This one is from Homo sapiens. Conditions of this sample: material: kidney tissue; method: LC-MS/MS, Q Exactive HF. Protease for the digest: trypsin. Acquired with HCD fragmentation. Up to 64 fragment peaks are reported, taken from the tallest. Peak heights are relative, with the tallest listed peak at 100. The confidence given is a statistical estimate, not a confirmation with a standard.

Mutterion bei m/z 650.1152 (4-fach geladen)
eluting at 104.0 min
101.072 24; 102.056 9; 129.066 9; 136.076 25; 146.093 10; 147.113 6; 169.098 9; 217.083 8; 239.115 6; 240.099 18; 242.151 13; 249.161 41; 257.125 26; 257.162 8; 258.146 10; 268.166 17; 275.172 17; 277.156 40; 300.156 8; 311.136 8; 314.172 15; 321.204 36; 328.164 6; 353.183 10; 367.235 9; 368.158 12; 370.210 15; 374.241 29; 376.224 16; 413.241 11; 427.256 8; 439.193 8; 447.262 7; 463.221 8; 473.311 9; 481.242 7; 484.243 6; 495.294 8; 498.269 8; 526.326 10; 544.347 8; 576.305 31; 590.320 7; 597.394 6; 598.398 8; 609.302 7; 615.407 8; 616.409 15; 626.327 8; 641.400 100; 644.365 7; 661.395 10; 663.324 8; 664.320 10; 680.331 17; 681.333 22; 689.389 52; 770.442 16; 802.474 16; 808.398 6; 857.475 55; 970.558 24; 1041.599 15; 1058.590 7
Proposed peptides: {"IYVAELIQQLQQQALSEPAVVQK at M+1": "90%"}
Chemical formula: C117H194N30O36 | Backbone bonds with an ion: 17 of 22 | Protein's organism: Homo sapiens | Measured neutral mass: 2596.432 Da (M+1 peak) | Residues whose order the peaks leave open: I1-Y2, L10-Q13
Explained peaks:
641.400: y6
857.475: y8
689.389: b6
249.161: a2
277.156: b2
321.204: y6++
576.305: b5
374.241: y3
257.125: internal QQ
136.076: immonium Y
101.072: immonium Q
970.558: y9
275.172: y2
268.166: internal PAV
376.224: b3
802.474: b7
770.442: y7
370.210: internal IQQ
1041.599: y10
314.172: internal AEL
242.151: internal IQ
413.241: internal VAEL
661.395: a6
258.146: y2-NH3
102.056: immonium E
473.311: y4
169.098: internal PA
367.235: internal PAVV
498.269: internal QQLQ
427.256: internal AELI
217.083: internal SE
495.294: internal PAVVQ
463.221: internal YVAE
544.347: y5
257.162: y2-H2O
300.156: internal VAE
1058.590: b9
447.262: b4
147.113: y1
328.164: internal QQA